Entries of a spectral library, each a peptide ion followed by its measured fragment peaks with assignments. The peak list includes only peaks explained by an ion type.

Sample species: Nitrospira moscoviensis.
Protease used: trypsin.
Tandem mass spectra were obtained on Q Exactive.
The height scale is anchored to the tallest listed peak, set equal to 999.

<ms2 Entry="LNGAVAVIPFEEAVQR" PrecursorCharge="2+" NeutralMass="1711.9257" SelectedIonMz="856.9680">
<mass>120.081 158.091 175.118 228.133 242.149 243.108 285.155 299.172 342.176 356.191 473.283 975.483 1088.570 1187.625 1258.675</mass>
<h>552 185 890 440 160 276 342 150 159 195 158 999 431 331 395</h>
<annotation>"imm F" "y1-NH3" "y1" "b2" "int. AVA" "int. NGA" "b3" "int. AVQ" "int. NGAV" "b4" "y4" "y8" "y9" "y10" "y11"</annotation>
</ms2>
Probability: 0.99

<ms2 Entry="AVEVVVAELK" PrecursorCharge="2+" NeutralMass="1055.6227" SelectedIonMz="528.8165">
<mass>84.045 84.081 86.097 102.055 129.102 130.086 143.117 147.112 171.112 199.143 201.086 201.122 229.117 260.195 270.181 300.155 310.174 314.170 328.185 371.226 389.237 399.221 427.253 460.277 498.288 559.343 658.411 757.476 886.518</mass>
<h>84 230 692 141 272 66 999 114 614 70 45 146 130 125 50 322 55 43 104 86 37 123 41 188 45 163 151 93 127</h>
<annotation>"imm E-H2O" "imm K-NH3" "imm L/I" "imm E" "y1-H2O" "y1-NH3" "a2" "y1" "b2" "int. VV" "int. AE" "int. VE-CO" "int. VE" "y2" "int. VVA" "b3" "int. VEV-H2O" "int. AEL" "int. VEV" "y3-H2O" "y3" "b4" "int. VEVV" "y4" "b5" "y5" "y6" "y7" "y8"</annotation>
</ms2>
Probability: 0.99

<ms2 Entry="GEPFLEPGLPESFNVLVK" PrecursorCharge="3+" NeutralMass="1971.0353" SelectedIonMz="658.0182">
<mass>147.112 159.075 187.070 246.180 268.165 349.147 358.211 359.263 448.217 487.254 516.790 544.277 575.243 673.319 674.312 719.439 806.469 935.517 1032.564</mass>
<h>773 475 435 296 309 228 588 213 319 654 704 409 232 205 548 234 783 518 999</h>
<annotation>"y1" "a2" "b2" "y2" "int. PGL" "int. SFN" "int. PFL" "y3" "int. SFNV" "int. EPFL" "y9 2+" "b5" "int. PESFN" "b6" "int. PESFNV" "y6" "y7" "y8" "y9"</annotation>
</ms2>
Probability: 0.99

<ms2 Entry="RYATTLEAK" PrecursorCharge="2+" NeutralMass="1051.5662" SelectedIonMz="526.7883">
<mass>84.081 86.097 102.055 112.086 129.102 130.086 147.112 200.138 218.149 329.180 593.300 706.380 835.421</mass>
<h>544 705 399 166 999 432 732 270 535 228 180 219 709</h>
<annotation>"imm K-NH3" "imm L/I" "imm E" "imm R-NH3" "y1-H2O" "y1-NH3" "y1" "y2-H2O" "y2" "y3-H2O" "b5" "b6" "b7"</annotation>
</ms2>
Probability: 0.99